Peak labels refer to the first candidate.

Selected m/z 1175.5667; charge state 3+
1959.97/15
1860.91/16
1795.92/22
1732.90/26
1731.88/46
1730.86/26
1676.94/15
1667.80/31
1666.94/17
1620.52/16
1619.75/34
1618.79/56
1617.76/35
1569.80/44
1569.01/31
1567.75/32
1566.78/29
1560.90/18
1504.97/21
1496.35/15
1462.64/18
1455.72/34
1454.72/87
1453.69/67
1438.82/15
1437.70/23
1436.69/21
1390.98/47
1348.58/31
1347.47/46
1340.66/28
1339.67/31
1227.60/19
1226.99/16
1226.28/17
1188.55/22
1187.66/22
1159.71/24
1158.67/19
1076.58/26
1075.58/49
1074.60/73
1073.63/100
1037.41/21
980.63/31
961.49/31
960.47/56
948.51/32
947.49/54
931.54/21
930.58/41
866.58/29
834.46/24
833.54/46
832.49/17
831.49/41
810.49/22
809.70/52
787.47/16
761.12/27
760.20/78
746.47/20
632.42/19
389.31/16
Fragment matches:
389.31: y3
632.42: y5
746.47: y6
831.49: b7
832.49: b7 M+1
833.54: y7
834.46: y7 M+1
930.58: b16²⁺
947.49: y8
948.51: y8 M+1
960.47: b8
961.49: b8 M+1
1073.63: b9
1074.60: b9 M+1
1075.58: y9
1076.58: y9 M+1
1158.67: y10-H2O
1159.71: a10 or y10-NH3
1187.66: b10
1226.99: y21²⁺
1339.67: y11
1340.66: y11 M+1
1436.69: y12-NH3
1437.70: y12-NH3 M+1
1453.69: y12
1566.78: y13
1567.75: y13 M+1
1569.01: b27²⁺
1617.76: b14
1666.94: b29-H2O²⁺
1730.86: b15
Possible sequences:
- [TMT6plex]-DTEGGAAEINC[Carbamidomethyl]NGVIEVINYTQNSNNETLR - 0.99
Error: +2.7 ppm; Matched intensity: 51%; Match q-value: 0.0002; Species: Homo sapiens; Neutral mass: 3523.678 Da; Order not shown by the fragments: D1-A7, C11-V14, Y20-T21, N26-E27, T28-R30

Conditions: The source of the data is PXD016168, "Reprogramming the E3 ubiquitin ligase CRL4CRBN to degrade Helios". Material from Homo sapiens was analysed. Conditions of this sample: run type: fraction series; strain: Jurkat; material: cells; health: T-cell acute lymphoblastic leukemia cell line; time: 4 hours; tmt channels: vehicle (DMSO) x3, ALV1 1 µM, ALV2 1 µM; fraction: 15. Proteolysis: trypsin. Instrument: Orbitrap Fusion Lumos; fragmentation: CID. Fragment m/z values are accurate only to about 0.5.